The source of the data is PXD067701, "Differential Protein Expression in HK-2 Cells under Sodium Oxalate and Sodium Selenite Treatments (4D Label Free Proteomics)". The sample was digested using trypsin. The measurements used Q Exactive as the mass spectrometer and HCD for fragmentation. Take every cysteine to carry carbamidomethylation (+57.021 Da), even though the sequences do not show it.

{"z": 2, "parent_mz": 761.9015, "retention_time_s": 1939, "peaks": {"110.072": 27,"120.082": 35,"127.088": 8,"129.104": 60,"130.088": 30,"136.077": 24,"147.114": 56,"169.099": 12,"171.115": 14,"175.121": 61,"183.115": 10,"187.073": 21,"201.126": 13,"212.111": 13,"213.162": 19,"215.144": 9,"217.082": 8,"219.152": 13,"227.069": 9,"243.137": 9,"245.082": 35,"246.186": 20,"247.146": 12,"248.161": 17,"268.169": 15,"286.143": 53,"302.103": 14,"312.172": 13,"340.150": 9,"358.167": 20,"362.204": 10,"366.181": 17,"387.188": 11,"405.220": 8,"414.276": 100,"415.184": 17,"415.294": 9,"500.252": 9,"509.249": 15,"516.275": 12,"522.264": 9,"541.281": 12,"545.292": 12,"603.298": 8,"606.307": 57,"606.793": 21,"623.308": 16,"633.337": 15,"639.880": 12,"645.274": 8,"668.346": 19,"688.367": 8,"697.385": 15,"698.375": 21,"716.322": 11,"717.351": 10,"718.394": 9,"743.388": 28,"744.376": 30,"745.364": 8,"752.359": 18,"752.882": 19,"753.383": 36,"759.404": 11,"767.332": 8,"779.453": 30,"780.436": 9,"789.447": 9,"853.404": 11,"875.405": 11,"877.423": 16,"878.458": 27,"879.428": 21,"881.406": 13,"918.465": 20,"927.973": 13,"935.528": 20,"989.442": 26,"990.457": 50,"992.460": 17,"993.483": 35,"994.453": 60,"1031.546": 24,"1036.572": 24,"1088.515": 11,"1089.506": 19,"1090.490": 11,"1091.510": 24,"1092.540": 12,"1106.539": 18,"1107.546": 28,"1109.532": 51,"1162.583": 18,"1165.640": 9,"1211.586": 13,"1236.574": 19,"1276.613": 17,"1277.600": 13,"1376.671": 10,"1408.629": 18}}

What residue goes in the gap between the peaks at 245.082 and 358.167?
The peaks are 113.085 apart, matching leucine or isoleucine (L/I) with residue mass 113.084.

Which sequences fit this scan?
EDLETGVHLDPAVK (high)

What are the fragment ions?
y_1 +K 147.11, y_2 +V 246.19, y_4 +PA 414.28, y_7 +HLD 779.45, y_9 +GV 935.53, y_10 +T 1036.57, y_11 +E 1165.64, y_13^2 +DL 697.39, b_2 +ED 245.08, b_3 +L 358.17, b_6 +ETG 645.27, b_8 +VH 881.41, b_10 +LD 1109.53, b_12 +PA 1277.60, b_13 +V 1376.67, y_1-18 129.10, y_1-17 130.09, y_13-18^2 688.37, b_2-18 227.07, b_3-18 340.15, b_10-18 1091.51, a_2 217.08, p-18^2 752.88, p-17^2 753.38, internal-PAV 268.17, internal-HLD 366.18, internal-ETGV 387.19, imm(H) 110.07
Looks chimeric with: IGDELDSNMELQR, charge 2, m/z 760.37; its peaks: b_2 171.12, y_1 175.12, b_3 286.14, b_4 415.18, y_7 877.42, y_8 992.46